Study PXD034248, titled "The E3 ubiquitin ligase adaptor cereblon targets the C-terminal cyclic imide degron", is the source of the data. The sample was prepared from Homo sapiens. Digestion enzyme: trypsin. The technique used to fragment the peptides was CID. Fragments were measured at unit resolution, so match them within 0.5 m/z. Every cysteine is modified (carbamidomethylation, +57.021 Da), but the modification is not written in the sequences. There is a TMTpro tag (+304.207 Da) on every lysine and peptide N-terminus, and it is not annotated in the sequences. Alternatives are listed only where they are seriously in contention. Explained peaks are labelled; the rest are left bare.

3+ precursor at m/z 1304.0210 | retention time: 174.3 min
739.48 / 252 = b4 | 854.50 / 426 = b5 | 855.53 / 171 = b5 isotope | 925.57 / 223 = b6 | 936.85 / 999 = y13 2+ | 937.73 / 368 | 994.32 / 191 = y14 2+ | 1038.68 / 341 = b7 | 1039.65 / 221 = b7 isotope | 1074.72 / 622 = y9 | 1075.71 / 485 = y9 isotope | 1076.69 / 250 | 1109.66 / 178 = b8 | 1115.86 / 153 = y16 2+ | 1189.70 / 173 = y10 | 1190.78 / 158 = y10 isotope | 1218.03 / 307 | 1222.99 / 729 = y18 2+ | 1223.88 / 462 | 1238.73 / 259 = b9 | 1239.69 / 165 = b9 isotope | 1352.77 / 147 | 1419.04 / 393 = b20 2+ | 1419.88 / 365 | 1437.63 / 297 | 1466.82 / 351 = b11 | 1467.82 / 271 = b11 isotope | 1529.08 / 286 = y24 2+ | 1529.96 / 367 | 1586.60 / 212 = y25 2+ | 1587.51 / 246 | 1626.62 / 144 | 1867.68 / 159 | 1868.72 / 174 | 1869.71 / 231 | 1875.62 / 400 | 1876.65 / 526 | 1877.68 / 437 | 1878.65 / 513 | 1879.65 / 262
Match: TAFDDAIAELDTLNEDSYKDSTLIMQLLR
Chance of being right: 90%
Other contenders: n/a
Elemental formula: C159[13C]14H279N37[15N]4O58S
Error: +5.0 ppm
Explained intensity: 56%
Neutral mass: 3909.041 Da
Stretches of unproven order: T1-D4, L10-D11, T12-L13, N14-E15, S17-K19, S21-R29